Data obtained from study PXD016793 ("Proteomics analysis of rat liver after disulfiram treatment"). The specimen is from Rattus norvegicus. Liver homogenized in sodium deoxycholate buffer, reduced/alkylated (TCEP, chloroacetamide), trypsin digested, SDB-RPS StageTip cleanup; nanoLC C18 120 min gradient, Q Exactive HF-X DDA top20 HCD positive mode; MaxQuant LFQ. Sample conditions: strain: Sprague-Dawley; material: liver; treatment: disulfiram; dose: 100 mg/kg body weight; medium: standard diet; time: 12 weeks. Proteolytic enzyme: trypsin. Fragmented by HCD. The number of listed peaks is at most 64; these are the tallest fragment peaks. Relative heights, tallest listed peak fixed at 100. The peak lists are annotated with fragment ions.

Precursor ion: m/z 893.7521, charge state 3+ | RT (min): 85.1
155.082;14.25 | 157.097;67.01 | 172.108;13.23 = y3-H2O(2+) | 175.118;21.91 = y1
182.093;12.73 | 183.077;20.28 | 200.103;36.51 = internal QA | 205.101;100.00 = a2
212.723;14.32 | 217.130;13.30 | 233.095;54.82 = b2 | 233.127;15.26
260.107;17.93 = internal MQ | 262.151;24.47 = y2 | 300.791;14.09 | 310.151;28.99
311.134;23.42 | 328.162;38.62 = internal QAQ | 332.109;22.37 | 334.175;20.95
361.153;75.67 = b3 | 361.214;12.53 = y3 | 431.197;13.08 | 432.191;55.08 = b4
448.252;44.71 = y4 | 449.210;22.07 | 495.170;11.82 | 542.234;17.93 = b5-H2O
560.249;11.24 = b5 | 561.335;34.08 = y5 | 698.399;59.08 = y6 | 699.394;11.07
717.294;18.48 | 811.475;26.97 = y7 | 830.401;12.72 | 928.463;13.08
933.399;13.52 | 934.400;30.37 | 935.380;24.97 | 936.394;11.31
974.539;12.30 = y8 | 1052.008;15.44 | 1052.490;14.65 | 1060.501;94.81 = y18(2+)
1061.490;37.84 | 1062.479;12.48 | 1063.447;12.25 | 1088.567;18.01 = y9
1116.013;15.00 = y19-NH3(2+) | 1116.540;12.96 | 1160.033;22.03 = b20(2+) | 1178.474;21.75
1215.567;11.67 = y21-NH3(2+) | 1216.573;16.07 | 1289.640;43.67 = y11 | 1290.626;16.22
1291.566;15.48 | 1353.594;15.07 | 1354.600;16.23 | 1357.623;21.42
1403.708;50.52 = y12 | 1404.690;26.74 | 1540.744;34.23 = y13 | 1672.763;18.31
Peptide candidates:
1. TMQAQPYSTMHNSNNYLHLSVSR 99%
Precursor error: +0.6 ppm; Intensity explained: 57%; Backbone bonds with an ion: 16 of 22; Protein: Complement C3 (C3, P01026); Location: 439-461; Taxon: Rattus norvegicus; Residues whose order the peaks leave open: T1-M2, P6-M10, S13-N14